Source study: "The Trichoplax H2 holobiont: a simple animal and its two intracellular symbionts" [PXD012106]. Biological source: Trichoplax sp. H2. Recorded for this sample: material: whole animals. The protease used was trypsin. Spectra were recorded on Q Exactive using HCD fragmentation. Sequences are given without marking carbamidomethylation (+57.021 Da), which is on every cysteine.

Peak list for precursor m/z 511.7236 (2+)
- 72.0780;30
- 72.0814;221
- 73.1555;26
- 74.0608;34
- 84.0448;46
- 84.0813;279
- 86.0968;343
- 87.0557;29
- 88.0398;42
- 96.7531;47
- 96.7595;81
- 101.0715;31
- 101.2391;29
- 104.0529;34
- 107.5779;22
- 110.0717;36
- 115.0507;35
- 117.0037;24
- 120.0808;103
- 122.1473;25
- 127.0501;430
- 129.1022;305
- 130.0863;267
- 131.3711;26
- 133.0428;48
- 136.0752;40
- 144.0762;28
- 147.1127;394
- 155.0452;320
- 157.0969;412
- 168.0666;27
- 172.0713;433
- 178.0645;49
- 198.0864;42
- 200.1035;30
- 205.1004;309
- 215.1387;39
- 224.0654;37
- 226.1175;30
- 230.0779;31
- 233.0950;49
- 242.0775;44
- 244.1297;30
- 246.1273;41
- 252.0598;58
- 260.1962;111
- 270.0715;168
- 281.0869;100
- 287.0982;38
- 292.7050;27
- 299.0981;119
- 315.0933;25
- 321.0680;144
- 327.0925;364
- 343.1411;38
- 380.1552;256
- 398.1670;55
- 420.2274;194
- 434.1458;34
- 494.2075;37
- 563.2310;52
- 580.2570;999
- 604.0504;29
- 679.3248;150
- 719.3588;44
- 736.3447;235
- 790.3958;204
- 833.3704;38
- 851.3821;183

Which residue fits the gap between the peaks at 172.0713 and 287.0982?
The residue mass of aspartate (D) is 115.0269, which matches the gap of 115.0269.

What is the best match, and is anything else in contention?
1) GNDGVCCIK, probability 0.99

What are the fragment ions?
72.0814 = Imm-V, 84.0813 = Imm-K-NH3, 86.0968 = Imm-L/I, 87.0557 = Imm-N, 88.0398 = Imm-D, 129.1022 = y1-H2O, 130.0863 = y1-NH3, 133.0428 = Imm-C(cam), 144.0762 = a2, 147.1127 = y1, 155.0452 = b2-NH3, 157.0969 = int. GV, 172.0713 = b2, 230.0779 = int. ND, 260.1962 = y2, 270.0715 = b3-NH3, 287.0982 = b3, 321.0680 = int. CC, 327.0925 = b4-NH3, 420.2274 = y3, 563.2310 = y4-NH3, 580.2570 = y4, 679.3248 = y5, 736.3447 = y6, 833.3704 = y7-H2O